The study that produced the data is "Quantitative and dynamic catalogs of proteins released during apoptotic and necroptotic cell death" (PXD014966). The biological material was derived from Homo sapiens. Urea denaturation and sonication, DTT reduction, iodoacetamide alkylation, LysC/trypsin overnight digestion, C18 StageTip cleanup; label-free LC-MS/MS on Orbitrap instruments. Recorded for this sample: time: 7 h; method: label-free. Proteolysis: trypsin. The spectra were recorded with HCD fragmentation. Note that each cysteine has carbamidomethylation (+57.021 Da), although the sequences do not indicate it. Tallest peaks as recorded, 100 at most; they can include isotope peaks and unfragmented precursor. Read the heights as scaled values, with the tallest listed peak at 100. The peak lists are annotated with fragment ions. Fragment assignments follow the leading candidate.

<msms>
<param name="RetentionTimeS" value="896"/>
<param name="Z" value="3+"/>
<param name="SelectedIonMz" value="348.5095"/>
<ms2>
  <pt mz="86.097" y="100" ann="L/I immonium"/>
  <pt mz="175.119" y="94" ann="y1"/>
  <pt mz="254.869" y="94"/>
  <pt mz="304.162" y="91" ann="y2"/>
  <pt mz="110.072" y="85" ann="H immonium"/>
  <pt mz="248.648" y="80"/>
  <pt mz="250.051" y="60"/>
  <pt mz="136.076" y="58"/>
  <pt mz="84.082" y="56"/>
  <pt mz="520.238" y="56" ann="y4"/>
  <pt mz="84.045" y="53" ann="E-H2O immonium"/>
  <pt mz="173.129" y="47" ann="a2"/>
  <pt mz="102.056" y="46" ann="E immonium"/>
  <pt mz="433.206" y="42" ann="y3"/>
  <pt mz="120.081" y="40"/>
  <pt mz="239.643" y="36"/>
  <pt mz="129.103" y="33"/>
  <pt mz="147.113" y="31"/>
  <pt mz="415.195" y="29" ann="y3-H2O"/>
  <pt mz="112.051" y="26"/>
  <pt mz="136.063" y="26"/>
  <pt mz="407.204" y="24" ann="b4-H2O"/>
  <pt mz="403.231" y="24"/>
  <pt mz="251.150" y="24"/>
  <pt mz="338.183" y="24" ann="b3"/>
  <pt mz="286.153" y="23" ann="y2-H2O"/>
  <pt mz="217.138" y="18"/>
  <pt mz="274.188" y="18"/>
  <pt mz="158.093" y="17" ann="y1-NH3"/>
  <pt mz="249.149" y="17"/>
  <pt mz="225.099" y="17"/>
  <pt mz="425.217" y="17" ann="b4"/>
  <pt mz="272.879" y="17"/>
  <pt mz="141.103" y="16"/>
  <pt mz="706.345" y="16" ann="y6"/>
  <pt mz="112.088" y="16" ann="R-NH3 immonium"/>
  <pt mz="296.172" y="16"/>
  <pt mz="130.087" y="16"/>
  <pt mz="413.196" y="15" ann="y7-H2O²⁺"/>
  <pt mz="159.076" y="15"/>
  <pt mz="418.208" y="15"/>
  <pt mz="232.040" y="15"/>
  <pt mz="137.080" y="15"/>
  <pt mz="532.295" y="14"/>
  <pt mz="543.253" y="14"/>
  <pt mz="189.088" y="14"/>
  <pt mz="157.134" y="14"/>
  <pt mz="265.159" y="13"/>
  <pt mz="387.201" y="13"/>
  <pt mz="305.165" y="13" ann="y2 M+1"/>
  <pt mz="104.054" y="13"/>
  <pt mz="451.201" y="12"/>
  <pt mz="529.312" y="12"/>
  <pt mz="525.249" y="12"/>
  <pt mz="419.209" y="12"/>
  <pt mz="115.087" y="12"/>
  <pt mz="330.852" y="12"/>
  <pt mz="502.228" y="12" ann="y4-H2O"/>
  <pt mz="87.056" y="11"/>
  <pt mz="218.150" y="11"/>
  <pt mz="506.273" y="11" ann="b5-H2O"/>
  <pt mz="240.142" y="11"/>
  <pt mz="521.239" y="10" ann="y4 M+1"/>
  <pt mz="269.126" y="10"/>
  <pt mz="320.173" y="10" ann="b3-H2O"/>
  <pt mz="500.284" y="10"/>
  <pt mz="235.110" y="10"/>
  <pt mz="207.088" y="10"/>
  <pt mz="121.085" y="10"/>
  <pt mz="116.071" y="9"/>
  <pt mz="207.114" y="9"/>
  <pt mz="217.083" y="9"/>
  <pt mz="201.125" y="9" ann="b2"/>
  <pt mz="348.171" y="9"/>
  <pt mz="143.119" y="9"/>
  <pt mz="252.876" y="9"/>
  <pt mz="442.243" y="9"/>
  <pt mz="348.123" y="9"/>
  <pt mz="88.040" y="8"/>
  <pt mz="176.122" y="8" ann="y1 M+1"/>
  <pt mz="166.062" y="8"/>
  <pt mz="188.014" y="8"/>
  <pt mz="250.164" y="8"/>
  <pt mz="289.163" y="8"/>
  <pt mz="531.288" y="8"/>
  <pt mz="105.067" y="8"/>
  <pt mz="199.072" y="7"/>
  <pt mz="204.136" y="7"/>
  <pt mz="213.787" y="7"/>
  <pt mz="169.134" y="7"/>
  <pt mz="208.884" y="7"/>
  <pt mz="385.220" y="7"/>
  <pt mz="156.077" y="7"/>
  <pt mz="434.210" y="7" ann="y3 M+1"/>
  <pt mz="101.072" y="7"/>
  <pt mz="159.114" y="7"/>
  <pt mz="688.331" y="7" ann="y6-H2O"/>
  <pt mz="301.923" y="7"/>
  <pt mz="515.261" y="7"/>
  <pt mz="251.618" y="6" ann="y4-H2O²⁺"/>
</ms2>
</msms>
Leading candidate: SLHSVSEER
How sure: high, 99%
Chemical formula: C42H70N14O17
Calculated monoisotopic mass: 1042.5043 Da
Error: +2.2 ppm
Intensity explained: 42%
Bonds covered: 7 of 8
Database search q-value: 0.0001
Source protein: Protein ELYS (AHCTF1, Q8WYP5)
Species: Homo sapiens
Neutral mass: 1042.507 Da